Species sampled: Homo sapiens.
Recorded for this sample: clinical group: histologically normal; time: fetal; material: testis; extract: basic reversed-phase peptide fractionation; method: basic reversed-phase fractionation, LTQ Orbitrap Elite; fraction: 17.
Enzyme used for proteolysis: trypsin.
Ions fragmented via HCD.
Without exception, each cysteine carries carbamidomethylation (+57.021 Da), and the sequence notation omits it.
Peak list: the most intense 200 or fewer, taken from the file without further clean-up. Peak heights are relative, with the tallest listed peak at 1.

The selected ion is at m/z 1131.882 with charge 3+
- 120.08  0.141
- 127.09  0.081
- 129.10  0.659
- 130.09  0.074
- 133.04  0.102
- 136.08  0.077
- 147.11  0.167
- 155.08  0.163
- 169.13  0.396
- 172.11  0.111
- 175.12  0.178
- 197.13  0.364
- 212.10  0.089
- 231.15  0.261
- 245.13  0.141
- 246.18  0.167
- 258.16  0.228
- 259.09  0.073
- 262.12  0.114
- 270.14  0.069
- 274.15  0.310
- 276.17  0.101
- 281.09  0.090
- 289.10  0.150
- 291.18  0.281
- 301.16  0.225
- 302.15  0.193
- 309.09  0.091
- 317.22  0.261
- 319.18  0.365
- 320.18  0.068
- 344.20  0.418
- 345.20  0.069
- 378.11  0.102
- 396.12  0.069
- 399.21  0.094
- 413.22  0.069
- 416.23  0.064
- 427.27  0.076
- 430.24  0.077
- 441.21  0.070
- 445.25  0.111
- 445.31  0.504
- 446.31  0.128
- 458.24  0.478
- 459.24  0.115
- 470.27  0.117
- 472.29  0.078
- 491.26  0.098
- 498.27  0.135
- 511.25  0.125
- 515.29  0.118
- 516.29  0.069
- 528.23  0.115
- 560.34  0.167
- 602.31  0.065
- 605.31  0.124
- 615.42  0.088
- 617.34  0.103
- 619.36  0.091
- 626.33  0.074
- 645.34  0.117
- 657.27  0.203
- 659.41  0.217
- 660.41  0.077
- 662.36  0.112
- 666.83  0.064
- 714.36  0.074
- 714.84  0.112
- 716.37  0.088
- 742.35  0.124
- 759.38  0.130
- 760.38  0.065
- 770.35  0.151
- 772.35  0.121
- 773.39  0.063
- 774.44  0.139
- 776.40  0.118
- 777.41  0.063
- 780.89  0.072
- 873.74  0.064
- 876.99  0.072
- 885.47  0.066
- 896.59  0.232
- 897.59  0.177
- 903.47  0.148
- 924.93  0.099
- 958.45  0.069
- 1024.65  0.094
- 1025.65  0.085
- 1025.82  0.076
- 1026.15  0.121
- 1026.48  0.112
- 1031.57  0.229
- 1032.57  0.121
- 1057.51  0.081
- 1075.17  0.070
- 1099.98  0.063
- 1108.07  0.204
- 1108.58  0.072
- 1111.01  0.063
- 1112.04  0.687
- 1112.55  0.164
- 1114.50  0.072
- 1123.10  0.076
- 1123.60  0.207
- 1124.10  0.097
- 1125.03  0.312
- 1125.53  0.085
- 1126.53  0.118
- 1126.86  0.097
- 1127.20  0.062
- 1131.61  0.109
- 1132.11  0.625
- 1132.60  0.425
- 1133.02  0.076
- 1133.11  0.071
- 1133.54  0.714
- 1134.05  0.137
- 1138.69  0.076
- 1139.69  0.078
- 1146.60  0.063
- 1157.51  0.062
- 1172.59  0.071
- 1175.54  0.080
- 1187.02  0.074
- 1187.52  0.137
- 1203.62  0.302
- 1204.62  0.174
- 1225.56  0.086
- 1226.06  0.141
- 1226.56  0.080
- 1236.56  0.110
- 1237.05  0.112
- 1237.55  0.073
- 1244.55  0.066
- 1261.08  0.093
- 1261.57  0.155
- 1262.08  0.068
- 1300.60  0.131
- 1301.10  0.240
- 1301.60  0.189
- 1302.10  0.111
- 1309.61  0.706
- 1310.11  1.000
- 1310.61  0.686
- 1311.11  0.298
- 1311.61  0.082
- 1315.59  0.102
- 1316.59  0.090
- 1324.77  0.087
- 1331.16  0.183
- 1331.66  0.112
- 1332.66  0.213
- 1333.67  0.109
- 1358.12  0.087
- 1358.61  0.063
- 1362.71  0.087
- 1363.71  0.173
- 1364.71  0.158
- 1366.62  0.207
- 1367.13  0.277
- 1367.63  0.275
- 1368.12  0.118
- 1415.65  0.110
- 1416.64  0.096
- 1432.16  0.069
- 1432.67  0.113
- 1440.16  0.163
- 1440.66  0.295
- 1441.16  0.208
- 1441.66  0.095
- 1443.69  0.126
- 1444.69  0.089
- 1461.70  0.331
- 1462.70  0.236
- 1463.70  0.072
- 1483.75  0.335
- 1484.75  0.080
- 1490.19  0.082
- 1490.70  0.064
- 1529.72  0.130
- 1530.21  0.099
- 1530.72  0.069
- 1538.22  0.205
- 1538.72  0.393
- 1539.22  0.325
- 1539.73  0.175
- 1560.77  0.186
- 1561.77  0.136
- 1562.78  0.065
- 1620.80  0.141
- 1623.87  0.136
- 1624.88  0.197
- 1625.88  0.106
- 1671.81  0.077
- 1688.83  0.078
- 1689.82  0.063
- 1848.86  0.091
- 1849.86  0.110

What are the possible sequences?
[+43.0058]-KFPVFNPATEEELCQVEEGDKEDVDKAVK
ID confidence: 99%

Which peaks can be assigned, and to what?
y23^2+ isotope (1310.11), y23^2+ (1309.61), y23^2+ 2nd isotope (1310.61), y1-H2O (129.10), y4 (445.31), int. PVFN (458.24), int. FPV (344.20), int. PV-CO (169.13), y27^2+ isotope (1538.72), b2 (319.18), int. PV (197.13), y13 (1461.70), y27^2+ 2nd isotope (1539.22), y11 (1203.62), y23^2+ 3rd isotope (1311.11), y25^2+ isotope (1440.66), a2 (291.18), y24^2+ isotope (1367.13), y24^2+ 2nd isotope (1367.63), y3 (317.22), y23-NH3^2+ (1301.10), y13 isotope (1462.70), y9 (1031.57), b2-H2O (301.16), y6 (659.41), y12 (1332.66), y25^2+ 2nd isotope (1441.16), y24^2+ (1366.62), y27^2+ (1538.22), int. PATEEE (657.27), b2-NH3 (302.15), y23-NH3^2+ isotope (1301.60), y14 (1560.77), y27^2+ 3rd isotope (1539.73), y11 isotope (1204.62), y1 (147.11), y5 (560.34), y2 (246.18), y25^2+ (1440.16), y22^2+ isotope (1261.57), int. CQ (289.10), y8 (903.47), int. FP (245.13), y21^2+ isotope (1226.06), imm. F (120.08), y7 (774.44), y14 isotope (1561.77), b4-NH3 (498.27), y23-H2O^2+ (1300.60), b6-NH3 (759.38), y4 isotope (446.31), y13-H2O (1443.69), y9 isotope (1032.57), y27^3+ isotope (1026.15), y24^2+ 3rd isotope (1368.12), b4 (515.29), b6 (776.40), b5-NH3 (645.34), int. PVFN isotope (459.24), int. PATEE (528.23), int. FN (262.12), y27^3+ 2nd isotope (1026.48), b5 (662.36), b1 (172.11), y23-NH3^2+ 2nd isotope (1302.10), b12-NH3 (1415.65), y16 isotope (1849.86), y12 isotope (1333.67), imm. C(cam) (133.04), y16^2+ (924.93), int. FPVF (491.26), b12-NH3 isotope (1416.64), y25^2+ 3rd isotope (1441.66), b3-NH3 (399.21), y22^2+ (1261.08), y16 (1848.86), int. NP (212.10), y13-H2O isotope (1444.69), y24-NH3^2+ (1358.12), y21^2+ (1225.56), y21^2+ 2nd isotope (1226.56), y15 (1688.83), y6 isotope (660.41), y15-NH3 (1671.81), y27^3+ (1025.82), y1-NH3 (130.09), int. PVFNPA (626.33), int. EE (259.09), y13 2nd isotope (1463.70), y14^2+ (780.89), y9^2+ (516.29), b16-NH3^2+ (958.45), int. PAT (270.14), int. FPV isotope (345.20), b2 isotope (320.18), y22^2+ 2nd isotope (1262.08), y8-H2O (885.47), y14 2nd isotope (1562.78), y11^2+ (602.31), b6-NH3 isotope (760.38), b3 (416.23), y12^2+ (666.83), y10 (1146.60), y24-NH3^2+ isotope (1358.61), b6 isotope (777.41), y15 isotope (1689.82)